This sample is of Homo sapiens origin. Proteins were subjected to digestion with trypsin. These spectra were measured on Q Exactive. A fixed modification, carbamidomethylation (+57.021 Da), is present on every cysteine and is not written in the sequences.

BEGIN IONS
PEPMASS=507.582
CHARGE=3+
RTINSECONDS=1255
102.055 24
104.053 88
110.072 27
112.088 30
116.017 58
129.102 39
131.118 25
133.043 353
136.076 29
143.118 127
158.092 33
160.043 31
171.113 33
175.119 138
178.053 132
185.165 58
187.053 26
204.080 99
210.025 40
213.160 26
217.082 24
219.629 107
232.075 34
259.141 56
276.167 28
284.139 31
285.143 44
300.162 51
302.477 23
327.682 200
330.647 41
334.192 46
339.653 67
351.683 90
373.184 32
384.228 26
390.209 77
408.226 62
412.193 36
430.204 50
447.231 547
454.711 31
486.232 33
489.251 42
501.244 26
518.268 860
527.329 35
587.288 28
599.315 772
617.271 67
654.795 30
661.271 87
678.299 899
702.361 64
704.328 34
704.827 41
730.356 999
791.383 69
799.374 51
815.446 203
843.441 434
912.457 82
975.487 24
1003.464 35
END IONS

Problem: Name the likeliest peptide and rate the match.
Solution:
1. IVRDDMLCAGNTR (99%)

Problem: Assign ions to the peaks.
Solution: Imm-M at 104.053, Imm-R-NH3 at 112.088, Imm-C(cam) at 133.043, y1-NH3+ at 158.092, y1+ at 175.119, a2+ at 185.165, internal CA-CO at 204.080, b2+ at 213.160, internal CA at 232.075, y2-NH3+ at 259.141, y2+ at 276.167, b5++ at 300.162, y6-H2O++ at 330.647, y6++ at 339.653, y3-NH3+ at 373.184, y3+ at 390.209, y4-NH3+ at 430.204, y4+ at 447.231, internal VRDD at 486.232, y5-NH3+ at 501.244, y5+ at 518.268, b5+ at 599.315, y11++ at 654.795, y6-NH3+ at 661.271, y6+ at 678.299, a6+ at 702.361, y12++ at 704.328, y12++ M+1 at 704.827, b6+ at 730.356, y7+ at 791.383, a7+ at 815.446, b7+ at 843.441, b8+ at 1003.464

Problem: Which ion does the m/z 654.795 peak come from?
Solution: The ion y11++ gives the peak at m/z 654.795; it corresponds to the last 11 residues (RDDMLCAGNTR), charge 2+.

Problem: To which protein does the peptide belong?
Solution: Tryptase beta-2 (TPSB2, P20231), residues 204 to 216 (shared; other genes: 1).

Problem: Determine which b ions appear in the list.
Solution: b2, b5, b6, b7 and b8.

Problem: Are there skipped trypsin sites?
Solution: 1 missed, following R3.